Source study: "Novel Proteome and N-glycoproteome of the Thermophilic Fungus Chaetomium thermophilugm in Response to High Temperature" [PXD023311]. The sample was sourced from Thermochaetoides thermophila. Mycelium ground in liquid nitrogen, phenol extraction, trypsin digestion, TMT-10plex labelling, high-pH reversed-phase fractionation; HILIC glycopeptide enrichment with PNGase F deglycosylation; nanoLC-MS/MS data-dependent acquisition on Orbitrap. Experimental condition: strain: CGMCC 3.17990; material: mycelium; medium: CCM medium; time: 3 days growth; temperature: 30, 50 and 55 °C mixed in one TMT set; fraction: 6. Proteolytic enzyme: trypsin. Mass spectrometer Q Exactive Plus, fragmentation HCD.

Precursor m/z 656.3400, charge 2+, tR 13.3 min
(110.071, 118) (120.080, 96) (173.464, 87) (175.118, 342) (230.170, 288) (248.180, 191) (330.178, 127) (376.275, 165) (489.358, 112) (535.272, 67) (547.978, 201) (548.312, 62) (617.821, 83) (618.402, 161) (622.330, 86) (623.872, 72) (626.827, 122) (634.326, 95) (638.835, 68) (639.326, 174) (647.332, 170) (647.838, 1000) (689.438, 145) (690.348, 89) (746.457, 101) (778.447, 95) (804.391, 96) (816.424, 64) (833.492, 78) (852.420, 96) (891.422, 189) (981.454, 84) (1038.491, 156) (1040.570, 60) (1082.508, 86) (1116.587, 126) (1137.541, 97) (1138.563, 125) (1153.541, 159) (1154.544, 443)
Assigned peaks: y1 +R (175.118) | y5 (622.330) | y7 +TE (852.420) | y8 +E (981.454) | b4 (690.348) | b5 +N (804.391) | b6 +S (891.422) | b7 +F (1038.491) | precursor-H2O 2+ (647.332) | imm F (120.080) | intact tag (230.170)
Interpretation: [TMT6plex]-TETENSFVR
Reliability: near certain
Calculated monoisotopic mass: 1310.6669 Da
Share of listed intensity explained: 27%
Cleavages seen: 7 of 8
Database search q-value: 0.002
From protein: Cytochrome c oxidase subunit 13, mitochondrial (CTHT_0011870, G0S103)
Protein positions: 29-37
Species: Chaetomium thermophilum
Observed mass: 1310.665 Da
Termini: one end was not made by the enzyme
Order taken from the database: T3-E4